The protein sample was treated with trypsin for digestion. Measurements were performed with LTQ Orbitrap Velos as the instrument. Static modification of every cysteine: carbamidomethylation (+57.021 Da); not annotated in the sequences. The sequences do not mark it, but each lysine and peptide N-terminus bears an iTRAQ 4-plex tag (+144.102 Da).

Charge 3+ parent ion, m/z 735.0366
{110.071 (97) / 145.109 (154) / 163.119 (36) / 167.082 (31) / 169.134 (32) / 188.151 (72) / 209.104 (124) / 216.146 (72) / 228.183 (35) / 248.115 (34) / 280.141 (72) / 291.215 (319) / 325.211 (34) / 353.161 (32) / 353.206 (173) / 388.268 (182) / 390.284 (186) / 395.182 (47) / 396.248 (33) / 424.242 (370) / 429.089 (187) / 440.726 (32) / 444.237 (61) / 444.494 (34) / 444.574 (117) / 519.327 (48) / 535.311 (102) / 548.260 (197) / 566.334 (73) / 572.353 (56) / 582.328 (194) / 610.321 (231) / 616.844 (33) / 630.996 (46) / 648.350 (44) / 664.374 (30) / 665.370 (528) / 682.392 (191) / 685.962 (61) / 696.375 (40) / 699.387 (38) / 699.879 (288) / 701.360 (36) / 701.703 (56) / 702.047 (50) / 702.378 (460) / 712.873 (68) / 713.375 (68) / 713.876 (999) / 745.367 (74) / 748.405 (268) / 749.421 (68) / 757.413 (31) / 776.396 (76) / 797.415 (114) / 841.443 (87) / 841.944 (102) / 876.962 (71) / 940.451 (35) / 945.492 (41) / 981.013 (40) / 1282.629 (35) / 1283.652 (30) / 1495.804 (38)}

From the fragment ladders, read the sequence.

Precursor neutral mass is 2202.088 Da (m/z 735.0366, charge state 3+).

For the y series, read from the C-terminus and start from water plus a proton (19.018):
y1 291.215: +272.197 = K(+144.10)
y2 390.284: +99.069 = V
y3 519.327: +129.043 = E
y4 682.392: +163.065 = Y
y5 797.415: +115.023 = D
Intact peptide (MH+) less the final y ion: 1405.68 = a gap (residues unknown)

The b-ion series, read from the N-terminus, with a start of 1.007 (one proton):
b1 216.146: +215.139 = A with the terminal +144.10
b2 353.206: +137.060 = H
b3 424.242: +71.036 = A
b4 610.321: +186.079 = W

b 610.321 plus y 797.415 differs from the neutral mass plus two protons by 796.37 = a gap (residues unknown)

Result: AHAW[796.37]DYEVK, incomplete where a mass is shown.

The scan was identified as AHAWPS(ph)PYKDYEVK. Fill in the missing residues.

796.37 = PS(ph)PYK(itraq4) (calculated 796.364)
The whole peptide comes to 2202.088 Da, against 2202.088 measured.

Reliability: 99%
Assigned peaks: 291.215 (y1), 390.284 (y2), 519.327 (y3), 682.392 (y4), 797.415 (y5), 535.311 (y6^2+), 616.844 (y7^2+), 665.370 (y8^2+), 216.146 (b1), 353.206 (b2), 424.242 (b3), 610.321 (b4), 664.374 (y4-H2O), 699.879 (y9-H3PO4^2+), 1495.804 (y10-H3PO4), 748.405 (y10-H3PO4^2+), 841.443 (y11-H3PO4^2+), 876.962 (y12-H3PO4^2+), 945.492 (y13-H3PO4^2+), 776.396 (b6-H3PO4), 188.151 (a1), 325.211 (a2), 396.248 (a3), 582.328 (a4), 702.378 (precursor-H3PO4^3+), 209.104 (internal HA), 395.182 (internal HAW), 648.350 (internal PYKD), 940.451 (internal PYKDYE), 110.071 (immonium H), 145.109 (intact tag), 841.944 (y11-H3PO4^2+ isotope)